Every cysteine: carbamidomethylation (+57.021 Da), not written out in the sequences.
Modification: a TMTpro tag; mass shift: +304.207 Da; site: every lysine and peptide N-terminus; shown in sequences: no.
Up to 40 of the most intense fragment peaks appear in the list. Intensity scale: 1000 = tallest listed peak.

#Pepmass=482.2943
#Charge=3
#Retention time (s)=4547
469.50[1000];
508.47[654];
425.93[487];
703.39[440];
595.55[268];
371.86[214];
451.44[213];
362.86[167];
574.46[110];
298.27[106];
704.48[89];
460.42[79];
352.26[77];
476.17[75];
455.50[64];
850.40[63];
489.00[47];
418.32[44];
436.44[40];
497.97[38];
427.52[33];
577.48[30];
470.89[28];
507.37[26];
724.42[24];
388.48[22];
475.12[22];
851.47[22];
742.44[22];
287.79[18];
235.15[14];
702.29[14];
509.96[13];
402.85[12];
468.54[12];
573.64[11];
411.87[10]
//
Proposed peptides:
* GIVEFSGK [0.99]
Elemental formula: C54[13C]14H111N11[15N]4O18
Backbone bonds with an ion: 5 of 7
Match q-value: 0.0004
Precursor neutral mass: 1443.861 Da
Peak labels: {"298.27": "y3^2", "352.26": "b4^2", "362.86": "y4-H2O^2", "371.86": "y4^2", "425.93": "b5^2", "436.44": "y5^2", "451.44": "y1", "460.42": "b6-H2O^2", "469.50": "b6^2", "489.00": "b7-H2O^2", "497.97": "b7^2", "508.47": "y2", "574.46": "b3", "577.48": "y3-H2O", "595.55": "y3", "703.39": "b4", "704.48": "b4 isotope", "742.44": "y4", "850.40": "b5", "851.47": "b5 isotope"}

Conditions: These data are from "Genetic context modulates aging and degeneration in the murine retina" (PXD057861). Derived from Mus musculus. Enzyme: trypsin. Precursors were fragmented using CID; instrument: Orbitrap Eclipse. Low-resolution MS/MS; allow 0.5 m/z on fragment masses.